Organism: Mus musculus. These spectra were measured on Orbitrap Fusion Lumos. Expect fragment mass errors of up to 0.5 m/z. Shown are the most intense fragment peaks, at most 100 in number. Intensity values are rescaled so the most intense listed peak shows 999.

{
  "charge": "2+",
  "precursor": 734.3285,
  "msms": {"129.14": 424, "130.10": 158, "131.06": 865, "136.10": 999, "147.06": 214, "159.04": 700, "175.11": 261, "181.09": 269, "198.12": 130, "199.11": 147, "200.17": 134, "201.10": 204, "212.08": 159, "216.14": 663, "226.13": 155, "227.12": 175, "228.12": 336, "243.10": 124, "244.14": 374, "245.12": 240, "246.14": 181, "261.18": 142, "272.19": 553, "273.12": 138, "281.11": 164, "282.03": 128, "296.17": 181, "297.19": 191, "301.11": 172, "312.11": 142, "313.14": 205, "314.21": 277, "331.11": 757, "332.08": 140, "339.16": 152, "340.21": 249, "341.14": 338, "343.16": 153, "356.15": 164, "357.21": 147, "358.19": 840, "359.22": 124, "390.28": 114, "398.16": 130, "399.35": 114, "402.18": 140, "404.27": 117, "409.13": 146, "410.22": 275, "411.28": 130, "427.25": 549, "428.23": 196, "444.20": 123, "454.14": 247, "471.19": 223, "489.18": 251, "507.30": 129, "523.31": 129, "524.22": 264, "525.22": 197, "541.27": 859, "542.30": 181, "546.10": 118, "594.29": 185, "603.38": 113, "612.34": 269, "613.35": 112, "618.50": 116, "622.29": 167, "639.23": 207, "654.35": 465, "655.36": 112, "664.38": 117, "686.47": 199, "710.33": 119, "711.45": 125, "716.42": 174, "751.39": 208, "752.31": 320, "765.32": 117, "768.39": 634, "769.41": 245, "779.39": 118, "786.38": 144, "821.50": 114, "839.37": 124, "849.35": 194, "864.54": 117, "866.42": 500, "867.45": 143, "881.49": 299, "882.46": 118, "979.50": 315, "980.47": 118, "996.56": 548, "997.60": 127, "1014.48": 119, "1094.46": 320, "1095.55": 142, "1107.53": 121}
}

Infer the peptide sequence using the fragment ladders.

A neutral mass of 1466.642 Da follows from the precursor at m/z 734.3285 with charge 2+.

Here is the y series, read from the C-terminus and starting from water plus a proton (19.018):
y1 147.06: +128.04 = K/Q
y2 261.18: +114.12 = N
y3 358.19: +97.01 = P
y? 525.22: +167.03 = an open gap
y? 639.23: +114.01 = N
y? 752.31: +113.08 = L/I
y? 866.42: +114.11 = N
y? 979.50: +113.08 = L/I
y? 1094.46: +114.96 = D
From the end of the y ladder to the whole peptide (MH+): 373.19 = an open gap

b series, read from the N-terminus, beginning at a proton (1.007):
b2 159.04: +158.03 = possibly A + S, or G + T (order not shown)
b? 489.18: +330.14 = an open gap

b 159.04 plus y 1094.46 differs from the neutral mass plus two protons by 215.16 = possibly K/Q + S, or N + T (order not shown)

From these steps alone: <158.03><215.16>DLNLN<167.03>PN(K/Q). Mass does not tell L from I, so L stands for either.

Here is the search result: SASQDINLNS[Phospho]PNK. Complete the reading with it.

The gap of 158.03 is SA, calculated 158.069.
The gap of 215.16 is SQ, calculated 215.091.
The gap of 167.03 is S[Phospho], calculated 166.998.
The whole peptide comes to 1466.640 Da, against 1466.642 measured.

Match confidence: 0.99
Labelled peaks: {"129.14": "y1-H2O", "131.06": "a2", "147.06": "y1", "159.04": "b2", "228.12": "b3-H2O", "243.10": "y2-H2O", "244.14": "y2-NH3", "261.18": "y2", "340.21": "y3-H2O", "341.14": "y3-NH3", "356.15": "b4-H2O", "358.19": "y3", "359.22": "y3 iso1", "427.25": "y4-H3PO4", "428.23": "y4-H3PO4 iso1", "471.19": "b5-H2O", "489.18": "b5", "525.22": "y4", "541.27": "y5-H3PO4", "542.30": "y5-H3PO4 iso1", "639.23": "y5", "654.35": "y6-H3PO4", "655.36": "y6-H3PO4 iso1", "752.31": "y6", "768.39": "y7-H3PO4", "769.41": "y7-H3PO4 iso1", "849.35": "y7-NH3", "866.42": "y7", "867.45": "y7 iso1", "881.49": "y8-H3PO4", "882.46": "y8-H3PO4 iso1", "979.50": "y8", "980.47": "y8 iso1", "996.56": "y9-H3PO4", "997.60": "y9-H3PO4 iso1", "1094.46": "y9", "1095.55": "y9 iso1"}